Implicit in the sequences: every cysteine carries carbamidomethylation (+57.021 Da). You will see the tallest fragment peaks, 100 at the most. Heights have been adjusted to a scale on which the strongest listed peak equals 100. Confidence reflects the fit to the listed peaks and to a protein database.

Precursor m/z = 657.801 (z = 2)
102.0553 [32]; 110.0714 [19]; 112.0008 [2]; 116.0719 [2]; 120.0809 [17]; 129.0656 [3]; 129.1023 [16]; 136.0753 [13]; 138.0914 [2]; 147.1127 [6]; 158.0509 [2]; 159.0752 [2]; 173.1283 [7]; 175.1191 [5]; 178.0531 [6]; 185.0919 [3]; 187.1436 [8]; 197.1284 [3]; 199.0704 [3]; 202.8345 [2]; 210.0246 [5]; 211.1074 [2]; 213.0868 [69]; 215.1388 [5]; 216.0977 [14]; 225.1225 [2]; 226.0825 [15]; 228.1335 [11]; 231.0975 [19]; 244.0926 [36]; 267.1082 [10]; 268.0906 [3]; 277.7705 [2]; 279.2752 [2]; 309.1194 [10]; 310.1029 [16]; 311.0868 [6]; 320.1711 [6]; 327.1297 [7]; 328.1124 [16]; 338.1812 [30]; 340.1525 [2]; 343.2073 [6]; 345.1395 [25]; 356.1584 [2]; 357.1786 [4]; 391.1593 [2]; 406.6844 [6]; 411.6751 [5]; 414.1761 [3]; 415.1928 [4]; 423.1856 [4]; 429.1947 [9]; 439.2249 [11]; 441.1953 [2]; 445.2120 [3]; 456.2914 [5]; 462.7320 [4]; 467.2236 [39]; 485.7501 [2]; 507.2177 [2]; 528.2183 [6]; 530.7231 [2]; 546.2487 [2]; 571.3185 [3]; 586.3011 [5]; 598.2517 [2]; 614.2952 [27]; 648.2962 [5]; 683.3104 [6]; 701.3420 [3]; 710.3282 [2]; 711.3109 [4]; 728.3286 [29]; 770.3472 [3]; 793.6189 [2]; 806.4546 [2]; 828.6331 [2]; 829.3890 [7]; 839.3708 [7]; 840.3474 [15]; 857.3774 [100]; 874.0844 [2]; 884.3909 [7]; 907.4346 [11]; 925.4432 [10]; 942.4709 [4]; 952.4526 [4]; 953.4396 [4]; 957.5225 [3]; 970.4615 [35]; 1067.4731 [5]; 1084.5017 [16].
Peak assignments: no assignments
Possible peptides: none found
Precursor neutral mass: 1313.587 Da

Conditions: Source organism: Flavobacterium johnsoniae. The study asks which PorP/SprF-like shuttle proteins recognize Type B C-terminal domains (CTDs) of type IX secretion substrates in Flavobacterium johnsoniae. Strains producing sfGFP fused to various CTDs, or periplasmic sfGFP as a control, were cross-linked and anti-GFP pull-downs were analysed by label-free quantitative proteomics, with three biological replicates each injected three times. Experimental condition: strain: CJ1827 (streptomycin-resistant derivative of ATCC 17061); material: cell lysate; medium: Casitone Yeast Extract (CYE); extract: anti-GFP co-immunoprecipitation after DSSO cross-linking. The protease used was trypsin. The instrument was Q Exactive Plus. Note that fragments of known charge are reported as if singly charged.